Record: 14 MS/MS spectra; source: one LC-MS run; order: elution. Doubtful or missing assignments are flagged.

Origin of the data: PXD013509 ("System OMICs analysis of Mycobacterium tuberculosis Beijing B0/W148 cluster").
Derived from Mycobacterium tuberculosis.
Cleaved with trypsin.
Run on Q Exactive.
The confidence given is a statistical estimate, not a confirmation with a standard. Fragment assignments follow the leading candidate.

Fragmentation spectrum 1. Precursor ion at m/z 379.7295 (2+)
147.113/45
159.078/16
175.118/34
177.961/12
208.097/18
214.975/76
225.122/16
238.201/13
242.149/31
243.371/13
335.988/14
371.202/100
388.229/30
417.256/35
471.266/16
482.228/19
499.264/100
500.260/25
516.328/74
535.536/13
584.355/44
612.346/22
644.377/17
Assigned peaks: none made
Top hit: unknown

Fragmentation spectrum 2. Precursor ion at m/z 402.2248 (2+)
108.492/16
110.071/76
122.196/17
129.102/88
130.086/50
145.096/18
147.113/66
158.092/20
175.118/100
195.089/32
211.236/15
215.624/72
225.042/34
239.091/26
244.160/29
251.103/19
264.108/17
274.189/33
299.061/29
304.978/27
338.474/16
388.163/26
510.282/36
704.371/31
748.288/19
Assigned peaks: none made
Top hit: no reliable match

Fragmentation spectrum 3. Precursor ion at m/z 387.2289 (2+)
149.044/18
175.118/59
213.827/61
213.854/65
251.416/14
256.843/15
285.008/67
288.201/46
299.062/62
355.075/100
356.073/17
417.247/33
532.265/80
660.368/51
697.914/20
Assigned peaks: 175.118 (y1); 288.201 (y2); 417.247 (y3); 660.368 (y6)
Top hit: LTAAELR (confidence 75%) / ITAAELR (confidence 10%)

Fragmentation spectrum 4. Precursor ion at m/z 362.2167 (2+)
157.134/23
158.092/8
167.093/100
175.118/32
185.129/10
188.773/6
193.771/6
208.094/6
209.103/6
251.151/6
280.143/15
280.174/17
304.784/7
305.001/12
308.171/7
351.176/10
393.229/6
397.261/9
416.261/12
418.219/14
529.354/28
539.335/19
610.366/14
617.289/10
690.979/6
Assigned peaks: none made
Top hit: no confident match

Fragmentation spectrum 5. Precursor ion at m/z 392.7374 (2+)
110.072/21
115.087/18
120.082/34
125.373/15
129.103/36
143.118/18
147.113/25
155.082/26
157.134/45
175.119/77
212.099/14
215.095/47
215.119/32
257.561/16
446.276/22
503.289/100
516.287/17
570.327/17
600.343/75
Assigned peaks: 175.119 (y1); 446.276 (y4); 503.289 (y5); 600.343 (y6); 157.134 (a2); 155.082 (internal PG)
Top hit: LAPGTGLR (confidence 85%)
Modifications: none; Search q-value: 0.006

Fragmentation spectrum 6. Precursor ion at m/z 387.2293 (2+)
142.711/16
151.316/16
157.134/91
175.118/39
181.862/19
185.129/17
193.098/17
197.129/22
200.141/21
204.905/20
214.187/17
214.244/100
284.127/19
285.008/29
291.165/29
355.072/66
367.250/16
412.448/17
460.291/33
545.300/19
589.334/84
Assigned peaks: 175.118 (y1); 460.291 (y4); 589.334 (y5); 185.129 (b2); 157.134 (a2)
Top hit: AIETAIR (confidence 40%)

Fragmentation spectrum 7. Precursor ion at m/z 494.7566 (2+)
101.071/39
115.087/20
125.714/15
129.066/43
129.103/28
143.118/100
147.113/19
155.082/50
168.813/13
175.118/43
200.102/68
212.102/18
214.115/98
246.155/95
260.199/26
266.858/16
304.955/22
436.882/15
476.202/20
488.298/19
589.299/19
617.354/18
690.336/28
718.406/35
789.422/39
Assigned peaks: none made
Top hit: no reliable match

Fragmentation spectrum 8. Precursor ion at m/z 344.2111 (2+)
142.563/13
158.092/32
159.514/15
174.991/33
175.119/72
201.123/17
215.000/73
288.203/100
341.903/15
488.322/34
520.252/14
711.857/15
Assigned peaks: 175.119 (y1); 288.203 (y2); 201.123 (b2); 158.092 (y1-17)
Top hit: SLGAALR (confidence 40%)

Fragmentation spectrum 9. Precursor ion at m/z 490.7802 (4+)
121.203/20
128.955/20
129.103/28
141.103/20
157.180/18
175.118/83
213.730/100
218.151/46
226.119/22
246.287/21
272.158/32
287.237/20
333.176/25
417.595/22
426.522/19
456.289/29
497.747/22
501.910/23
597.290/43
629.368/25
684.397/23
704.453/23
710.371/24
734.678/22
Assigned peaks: none made
Top hit: unassigned

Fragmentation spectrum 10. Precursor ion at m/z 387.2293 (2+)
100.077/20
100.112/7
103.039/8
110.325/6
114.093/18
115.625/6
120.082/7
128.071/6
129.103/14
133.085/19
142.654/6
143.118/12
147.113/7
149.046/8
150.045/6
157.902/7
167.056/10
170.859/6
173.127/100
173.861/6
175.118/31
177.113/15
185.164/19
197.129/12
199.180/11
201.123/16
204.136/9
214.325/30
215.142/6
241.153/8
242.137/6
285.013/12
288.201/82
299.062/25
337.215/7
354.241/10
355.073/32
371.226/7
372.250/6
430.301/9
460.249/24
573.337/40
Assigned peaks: 175.118 (y1); 288.201 (y2); 460.249 (y4); 573.337 (y5); 201.123 (b2); 371.226 (b4); 173.127 (a2)
Top hit: SLIGDIR (confidence 70%)

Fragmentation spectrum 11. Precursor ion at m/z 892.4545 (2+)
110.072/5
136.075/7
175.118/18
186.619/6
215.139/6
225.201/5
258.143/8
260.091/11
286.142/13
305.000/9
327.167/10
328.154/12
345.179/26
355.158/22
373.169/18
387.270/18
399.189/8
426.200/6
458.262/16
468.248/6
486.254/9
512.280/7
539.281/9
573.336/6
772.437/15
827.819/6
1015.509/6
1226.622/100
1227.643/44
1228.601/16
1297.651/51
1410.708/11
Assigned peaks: none made
Top hit: unassigned

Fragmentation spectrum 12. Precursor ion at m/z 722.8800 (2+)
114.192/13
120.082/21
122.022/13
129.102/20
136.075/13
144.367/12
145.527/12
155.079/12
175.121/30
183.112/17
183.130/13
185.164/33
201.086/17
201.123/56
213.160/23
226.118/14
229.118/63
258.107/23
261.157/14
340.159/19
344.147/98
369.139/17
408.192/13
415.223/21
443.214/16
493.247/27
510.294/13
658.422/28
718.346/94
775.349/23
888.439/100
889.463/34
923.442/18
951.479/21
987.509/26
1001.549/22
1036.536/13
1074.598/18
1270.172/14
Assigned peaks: none made
Top hit: unassigned

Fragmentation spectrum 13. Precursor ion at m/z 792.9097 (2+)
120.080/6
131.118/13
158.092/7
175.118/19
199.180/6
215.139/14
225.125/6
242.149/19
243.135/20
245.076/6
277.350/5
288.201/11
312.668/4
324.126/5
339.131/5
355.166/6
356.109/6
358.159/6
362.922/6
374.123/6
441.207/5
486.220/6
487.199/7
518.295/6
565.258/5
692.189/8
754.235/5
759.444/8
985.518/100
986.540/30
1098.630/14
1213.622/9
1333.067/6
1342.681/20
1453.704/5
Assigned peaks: none made
Top hit: not identified

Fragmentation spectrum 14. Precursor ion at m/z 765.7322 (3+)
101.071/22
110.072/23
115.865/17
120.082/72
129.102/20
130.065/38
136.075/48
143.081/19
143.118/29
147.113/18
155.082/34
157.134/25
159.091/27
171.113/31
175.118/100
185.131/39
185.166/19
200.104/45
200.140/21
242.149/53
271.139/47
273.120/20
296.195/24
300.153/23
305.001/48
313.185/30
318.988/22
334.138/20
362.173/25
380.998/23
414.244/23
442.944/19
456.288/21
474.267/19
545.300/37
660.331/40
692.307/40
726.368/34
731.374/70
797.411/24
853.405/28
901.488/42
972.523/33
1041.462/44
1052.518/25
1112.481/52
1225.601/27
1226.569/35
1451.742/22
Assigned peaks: none made
Top hit: no peptide assigned